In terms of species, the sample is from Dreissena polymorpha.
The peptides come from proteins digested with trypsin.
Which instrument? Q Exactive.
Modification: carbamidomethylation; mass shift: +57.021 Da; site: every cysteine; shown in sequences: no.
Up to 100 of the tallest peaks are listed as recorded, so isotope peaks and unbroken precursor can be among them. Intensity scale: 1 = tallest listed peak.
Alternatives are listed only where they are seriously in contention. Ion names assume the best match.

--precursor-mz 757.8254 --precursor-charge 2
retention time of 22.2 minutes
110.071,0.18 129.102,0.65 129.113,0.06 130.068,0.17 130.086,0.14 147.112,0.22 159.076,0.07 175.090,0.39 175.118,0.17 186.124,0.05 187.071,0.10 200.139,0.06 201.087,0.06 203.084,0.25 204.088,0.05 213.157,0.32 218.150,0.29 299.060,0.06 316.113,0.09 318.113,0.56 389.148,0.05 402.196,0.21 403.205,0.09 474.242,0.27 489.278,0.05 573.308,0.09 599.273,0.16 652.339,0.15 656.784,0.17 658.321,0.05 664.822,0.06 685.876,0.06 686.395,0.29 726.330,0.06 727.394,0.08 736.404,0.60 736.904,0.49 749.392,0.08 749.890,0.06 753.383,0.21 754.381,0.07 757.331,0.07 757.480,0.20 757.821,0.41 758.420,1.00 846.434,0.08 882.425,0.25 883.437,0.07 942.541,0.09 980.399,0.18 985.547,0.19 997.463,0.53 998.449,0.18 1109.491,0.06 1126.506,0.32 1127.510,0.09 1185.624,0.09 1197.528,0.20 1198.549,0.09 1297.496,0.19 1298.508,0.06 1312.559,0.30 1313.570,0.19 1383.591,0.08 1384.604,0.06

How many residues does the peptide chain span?
13 residues.

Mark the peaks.
129.102  y1-H2O
318.113  b3
997.463  y8
757.821  precursor++
175.090  a2
1126.506  y9
1312.559  y11
218.150  y2
203.084  b2
882.425  y7
147.112  y1
753.383  y6
1197.528  y10
1297.496  b11
1313.570  y11 M+1
656.784  y11++
599.273  y10++
652.339  y5
130.086  y1-NH3
187.071  internal-AD
1127.510  y9 M+1
316.113  internal-DAE
1383.591  y12
754.381  y6 M+1
159.076  internal-AD-CO
1384.604  y12 M+1
1298.508  b11 M+1
129.113  imm R
1109.491  y9-NH3
200.139  y2-H2O
201.087  internal-AE
489.278  y4
389.148  b4
204.088  b2 M+1

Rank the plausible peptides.
MADAEDETYRDAK [firm, 99%]

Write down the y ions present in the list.
y1, y2, y4, y5, y6, y7, y8, y9, y10, y11 and y12.

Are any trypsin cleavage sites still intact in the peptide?
After R10; 1 in total.

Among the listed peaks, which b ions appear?
b2, b3, b4 and b11.

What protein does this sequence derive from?
Uncharacterized protein (DPMN_099611, A0A9D4LFS3), residues 1 to 13.